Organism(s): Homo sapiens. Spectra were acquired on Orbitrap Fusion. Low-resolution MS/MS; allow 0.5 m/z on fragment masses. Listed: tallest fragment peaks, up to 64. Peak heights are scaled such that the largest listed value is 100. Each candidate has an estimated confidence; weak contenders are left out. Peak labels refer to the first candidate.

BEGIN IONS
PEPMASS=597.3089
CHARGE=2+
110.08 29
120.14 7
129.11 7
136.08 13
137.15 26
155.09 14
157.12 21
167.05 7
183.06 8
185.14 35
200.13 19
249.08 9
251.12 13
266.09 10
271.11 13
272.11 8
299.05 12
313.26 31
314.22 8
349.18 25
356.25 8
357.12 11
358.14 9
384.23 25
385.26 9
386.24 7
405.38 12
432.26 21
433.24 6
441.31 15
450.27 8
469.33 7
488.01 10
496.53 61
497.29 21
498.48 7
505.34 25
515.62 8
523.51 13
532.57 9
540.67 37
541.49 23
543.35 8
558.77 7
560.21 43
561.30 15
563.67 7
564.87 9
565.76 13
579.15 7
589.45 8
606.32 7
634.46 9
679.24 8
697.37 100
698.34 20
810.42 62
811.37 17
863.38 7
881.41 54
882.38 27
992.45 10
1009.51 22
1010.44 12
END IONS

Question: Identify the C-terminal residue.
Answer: R = arginine.

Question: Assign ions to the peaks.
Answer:
mz,ion
432.26,y(3) +C(+57.02)SR(+10.01)
560.21,y(4) +Q
697.37,y(5) +H
349.18,y(5)²⁺
810.42,y(6) +L
881.41,y(7) +A
441.31,y(7)²⁺
540.67,y(9)²⁺ +AQ
313.26,b(3) +LAQ
384.23,b(4) +A
634.46,b(6) +LH
543.35,y(4)-NH3
863.38,y(7)-H2O
157.12,a(2)
356.25,a(4)
469.33,a(5)
606.32,a(6)
185.14,y(1) or b(2)
505.34,y(8)²⁺ or b(9)²⁺
992.45,b(9)-NH3 or y(8)-NH3
1009.51,y(8) or b(9)
110.08,imm(H)
385.26,b(4) iso1
433.24,y(3) iso1
561.30,y(4) iso1
698.34,y(5) iso1
811.37,y(6) iso1
882.38,y(7) iso1

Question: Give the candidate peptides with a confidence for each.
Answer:
1) LAQALHQC(+57.02)SR(+10.01) | 0.99